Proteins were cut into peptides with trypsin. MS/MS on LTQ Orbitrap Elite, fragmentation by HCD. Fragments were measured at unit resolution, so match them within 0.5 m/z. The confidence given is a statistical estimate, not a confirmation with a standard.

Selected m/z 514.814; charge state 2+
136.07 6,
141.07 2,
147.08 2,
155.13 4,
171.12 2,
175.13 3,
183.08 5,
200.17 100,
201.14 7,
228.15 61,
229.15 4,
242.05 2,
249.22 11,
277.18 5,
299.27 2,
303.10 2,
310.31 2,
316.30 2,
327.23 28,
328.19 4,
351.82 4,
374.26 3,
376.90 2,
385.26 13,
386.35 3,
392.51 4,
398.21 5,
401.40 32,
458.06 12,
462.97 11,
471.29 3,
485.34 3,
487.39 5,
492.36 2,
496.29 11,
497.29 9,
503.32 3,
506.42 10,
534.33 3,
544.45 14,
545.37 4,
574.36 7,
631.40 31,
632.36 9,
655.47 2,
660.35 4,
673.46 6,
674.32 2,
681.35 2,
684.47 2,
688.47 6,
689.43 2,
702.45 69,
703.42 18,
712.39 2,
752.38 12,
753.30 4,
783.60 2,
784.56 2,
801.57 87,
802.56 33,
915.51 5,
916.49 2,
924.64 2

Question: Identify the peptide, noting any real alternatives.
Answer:
#1 NIVASGIARK (99%)

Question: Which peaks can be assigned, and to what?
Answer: 147.08 y1 | 200.17 a2 | 228.15 b2 | 299.27 a3 | 316.30 y6(2+) | 327.23 b3 | 351.82 y7(2+) | 374.26 y3 | 398.21 b4 | 401.40 y8(2+) | 458.06 y9(2+) | 485.34 b5 | 487.39 y4 | 544.45 y5 | 545.37 y5 13C | 631.40 y6 | 632.36 y6 13C | 655.47 b7 | 684.47 y7-H2O | 702.45 y7 | 703.42 y7 13C | 783.60 y8-H2O | 801.57 y8 | 802.56 y8 13C

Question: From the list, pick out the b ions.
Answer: b2, b3, b4, b5 and b7.

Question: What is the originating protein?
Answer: S-adenosylmethionine synthase (metK, B8I4C1, Ruminiclostridium cellulolyticum), residues 296 to 305.

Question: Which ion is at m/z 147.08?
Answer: The annotation at m/z 147.08 is y1, which stands for the last residue (K), charge 1+.

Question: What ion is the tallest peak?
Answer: The peak at m/z 200.17 is assigned to a2, which represents the first 2 residues (NI), charge 1+, minus CO.